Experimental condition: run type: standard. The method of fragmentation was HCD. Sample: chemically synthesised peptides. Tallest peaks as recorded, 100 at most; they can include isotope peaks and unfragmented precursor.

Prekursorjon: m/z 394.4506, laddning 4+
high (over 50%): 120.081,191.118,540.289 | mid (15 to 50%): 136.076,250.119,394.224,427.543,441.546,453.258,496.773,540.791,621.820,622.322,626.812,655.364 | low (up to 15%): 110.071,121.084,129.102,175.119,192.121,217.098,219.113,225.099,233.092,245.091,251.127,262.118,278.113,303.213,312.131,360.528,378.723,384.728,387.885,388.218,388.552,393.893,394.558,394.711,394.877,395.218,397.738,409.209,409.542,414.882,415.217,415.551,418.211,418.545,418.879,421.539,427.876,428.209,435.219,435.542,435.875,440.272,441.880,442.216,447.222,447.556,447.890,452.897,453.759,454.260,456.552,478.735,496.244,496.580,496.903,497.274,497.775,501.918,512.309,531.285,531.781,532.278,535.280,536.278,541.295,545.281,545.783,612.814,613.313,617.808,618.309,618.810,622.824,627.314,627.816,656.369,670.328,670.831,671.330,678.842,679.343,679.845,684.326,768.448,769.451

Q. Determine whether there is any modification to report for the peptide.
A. No.

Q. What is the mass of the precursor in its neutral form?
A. 1573.773 Da, found by subtracting 1.00728 from the m/z and multiplying the difference by 4.

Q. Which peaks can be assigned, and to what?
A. 175.119 y1+ +R; 303.213 y2+ +K; 440.272 y3+ +H; 655.364 y5+ +NT; 768.448 y6+ +L; 384.728 y6++; 453.258 y7++ +H; 496.773 y8++ +S; 540.289 y9++ +S; 360.528 y9+++; 621.820 y10++ +Y; 414.882 y10+++; 678.842 y11++ +N; 452.897 y11+++; 501.918 y12+++ +F; 219.113 b2+ +AF; 531.285 y9-H2O++; 612.814 y10-H2O++; 613.313 y10-NH3++; 670.328 y11-NH3++; 191.118 a2+; 225.099 internal SH; 250.119 internal NY-CO; 262.118 internal FN; 278.113 internal NY; 312.131 internal SSH; 110.071 imm(H); 120.081 imm(F); 136.076 imm(Y); 121.084 imm(F) isotope; 192.121 a2+ isotope; 415.217 y10+++ isotope; 415.551 y10+++ 2nd isotope; 453.759 y7++ isotope; 454.260 y7++ 2nd isotope; 497.274 y8++ isotope; 497.775 y8++ 2nd isotope; 540.791 y9++ isotope; 541.295 y9++ 2nd isotope; 622.322 y10++ isotope; 622.824 y10++ 2nd isotope; 656.369 y5+ isotope; 670.831 y11-NH3++ isotope; 671.330 y11-NH3++ 2nd isotope; 679.343 y11++ isotope; 679.845 y11++ 2nd isotope; 769.451 y6+ isotope

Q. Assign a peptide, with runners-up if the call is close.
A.
  AFNYSSHLNTHKR, 99%

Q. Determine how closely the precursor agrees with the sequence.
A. The theoretical m/z is 394.4510, which gives an error of -1.1 ppm.

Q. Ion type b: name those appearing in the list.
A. b2.

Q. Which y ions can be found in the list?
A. y1, y2, y3, y5, y6, y7, y8, y9, y10, y11 and y12.